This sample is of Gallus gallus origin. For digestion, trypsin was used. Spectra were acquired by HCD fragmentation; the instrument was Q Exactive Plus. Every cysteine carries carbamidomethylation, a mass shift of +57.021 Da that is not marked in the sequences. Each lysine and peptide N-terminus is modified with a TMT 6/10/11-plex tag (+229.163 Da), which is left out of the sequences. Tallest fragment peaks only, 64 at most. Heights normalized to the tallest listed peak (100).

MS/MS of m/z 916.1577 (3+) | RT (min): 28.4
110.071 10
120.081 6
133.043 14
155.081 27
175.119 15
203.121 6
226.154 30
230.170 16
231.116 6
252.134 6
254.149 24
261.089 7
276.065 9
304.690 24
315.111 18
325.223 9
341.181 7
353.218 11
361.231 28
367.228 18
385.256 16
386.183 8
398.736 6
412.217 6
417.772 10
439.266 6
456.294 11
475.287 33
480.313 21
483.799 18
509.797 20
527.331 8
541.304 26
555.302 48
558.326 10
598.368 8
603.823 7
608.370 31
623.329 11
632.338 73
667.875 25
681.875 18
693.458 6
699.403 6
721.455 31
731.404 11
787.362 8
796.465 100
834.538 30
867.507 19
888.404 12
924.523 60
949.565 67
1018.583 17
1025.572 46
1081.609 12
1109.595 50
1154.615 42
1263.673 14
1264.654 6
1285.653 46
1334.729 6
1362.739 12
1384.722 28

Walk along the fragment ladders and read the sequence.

In neutral form, the 3+ precursor at m/z 916.1577 has a mass of 2745.451 Da.

y series read C-terminus first; origin at water plus a proton (19.018):
y1 175.119: +156.101 = R
y3 385.256: +210.137 = a mass that would fit L/I + P
y4 456.294: +71.038 = A
y5 527.331: +71.037 = A
y6 598.368: +71.037 = A
y8 796.465: +198.097 = a mass that would fit P + T
y9 867.507: +71.042 = A
y10 924.523: +57.016 = G
y11 1025.572: +101.049 = T
y12 1154.615: +129.043 = E
y13 1285.653: +131.038 = M
y14 1384.722: +99.069 = V
Whole peptide (MH+) minus the last y ion: 1361.74 = a stretch of undetermined residues

Starting from a proton (1.007), the b series reads from the N-terminus:
b1 367.228: +366.221 = H with the terminal +229.16
b2 480.313: +113.085 = L/I
b3 608.370: +128.057 = Q
b4 721.455: +113.085 = L/I
b5 834.538: +113.083 = L/I
b6 949.565: +115.027 = D
b7 1109.595: +160.030 = C(+57.02)
b9 1263.673: +154.078 = a mass that would fit G + P
b10 1362.739: +99.066 = V

Sequence with mass gaps: HLQLLDC<gap 154.078>VVMETGA<gap 198.097>AAA<gap 210.137>R. Any L could be I.

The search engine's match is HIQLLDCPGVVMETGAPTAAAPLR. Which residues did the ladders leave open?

Gap 154.078 -> PG (154.074)
Gap 198.097 -> PT (198.100)
Gap 210.137 -> PL (210.137)
Whole peptide: calculated 2745.451 Da, measured 2745.451.

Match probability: 99%
Annotation: {"Imm-H": 110.07, "Imm-C(cam)": 133.04, "int(PG)": 155.08, "y1": 175.12, "int(VM-28)": 203.12, "tag ion": 230.17, "int(VM)": 231.12, "int(PGV)": 254.15, "int(ME)": 261.09, "int(DC)": 276.07, "b3^2+": 304.69, "int(CPG)": 315.11, "int(APTA)": 341.18, "int(PGVV)": 353.22, "b4^2+": 361.23, "b1": 367.23, "y3": 385.26, "y8^2+": 398.74, "int(PTAAA)": 412.22, "b5^2+": 417.77, "y4-17": 439.27, "y4": 456.29, "b6^2+": 475.29, "b2": 480.31, "y5": 527.33, "b7^2+": 555.30, "y6": 598.37, "b8^2+": 603.82, "b3": 608.37, "b9-18^2+": 623.33, "b9^2+": 632.34, "b10^2+": 681.88, "a4": 693.46, "b4": 721.46, "b11^2+": 731.40, "y8": 796.47, "b5": 834.54, "y9": 867.51, "y10": 924.52, "b6": 949.57, "y11": 1025.57, "b7": 1109.60, "y12": 1154.62, "b9": 1263.67, "y13": 1285.65, "b10": 1362.74, "y14": 1384.72}